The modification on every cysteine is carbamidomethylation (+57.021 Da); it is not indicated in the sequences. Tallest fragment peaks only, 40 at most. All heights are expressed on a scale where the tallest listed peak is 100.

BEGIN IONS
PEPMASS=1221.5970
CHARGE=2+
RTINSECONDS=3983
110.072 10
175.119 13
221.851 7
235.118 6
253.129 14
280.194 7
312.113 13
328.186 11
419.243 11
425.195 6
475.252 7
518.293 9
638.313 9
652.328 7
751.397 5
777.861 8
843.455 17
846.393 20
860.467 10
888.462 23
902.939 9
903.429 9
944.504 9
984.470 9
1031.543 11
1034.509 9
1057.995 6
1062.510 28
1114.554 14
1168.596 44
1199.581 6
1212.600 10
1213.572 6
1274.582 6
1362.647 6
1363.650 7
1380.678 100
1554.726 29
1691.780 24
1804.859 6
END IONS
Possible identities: {"[Carbamyl]-VDLFYLHMPDHSTPVEETLR": "90%"}
Modifications: carbamylation on the N-terminus; Molecular formula: C109H164N28O34S; Calculated mass: 2441.1685 Da; Explained intensity: 49%; Bonds covered: 7 of 19; Protein match: Aldo-keto reductase family 7 member A3 (AKR7A3, O95154); Location: 107-126; Observed mass: 2441.179 Da; Residues the ladder does not order: V1-M8, P9-D10, P14-E16, E17-L19
Peak labels: 110.072 is imm H | 175.119 is y1 | 518.293 is y4 | 843.455 is y7 | 944.504 is y8 | 1031.543 is y9 | 1034.509 is a8 | 1062.510 is b8 | 1168.596 is y10 | 1212.600 is parent-H2O++ | 1274.582 is b10 | 1363.650 is y12-NH3 | 1380.678 is y12

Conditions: The sample material stems from Homo sapiens. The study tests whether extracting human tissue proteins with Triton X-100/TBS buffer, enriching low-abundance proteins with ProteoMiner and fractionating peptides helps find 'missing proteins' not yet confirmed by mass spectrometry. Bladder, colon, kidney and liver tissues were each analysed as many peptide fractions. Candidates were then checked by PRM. Sample details: material: liver tissue; method: LC-MS/MS, Q Exactive HF. Peptides were produced with trypsin as the protease. Fragmentation = HCD.